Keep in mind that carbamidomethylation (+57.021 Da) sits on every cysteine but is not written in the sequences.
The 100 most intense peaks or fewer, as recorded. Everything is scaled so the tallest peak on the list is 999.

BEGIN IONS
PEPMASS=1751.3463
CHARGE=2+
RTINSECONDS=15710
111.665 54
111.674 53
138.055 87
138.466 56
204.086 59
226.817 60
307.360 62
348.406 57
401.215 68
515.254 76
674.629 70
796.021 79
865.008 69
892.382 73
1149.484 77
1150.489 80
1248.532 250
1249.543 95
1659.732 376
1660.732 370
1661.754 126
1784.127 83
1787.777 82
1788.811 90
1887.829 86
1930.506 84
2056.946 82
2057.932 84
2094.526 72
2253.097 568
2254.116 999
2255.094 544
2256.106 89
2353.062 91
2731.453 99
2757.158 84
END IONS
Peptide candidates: {"ECVGFEAVQEVPVGLVQPASATLYDYYNPER isolated at M+1": 0.60}
Observed mass: 3500.678 Da (M+1 peak)
Annotated peaks: y20+ iso1 = 2254.116 | y20+ = 2253.097 | y14+ = 1659.732 | y14+ iso1 = 1660.732 | b11+ = 1248.532 | b11+ iso1 = 1249.543 | b10+ iso1 = 1150.489 | b10+ = 1149.484 | y4+ = 515.254 | b8+ = 892.382 | y3+ = 401.215

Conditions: Sample: Homo sapiens. Sample conditions: fraction: 09. Protease: trypsin. Precursor fragmentation: HCD.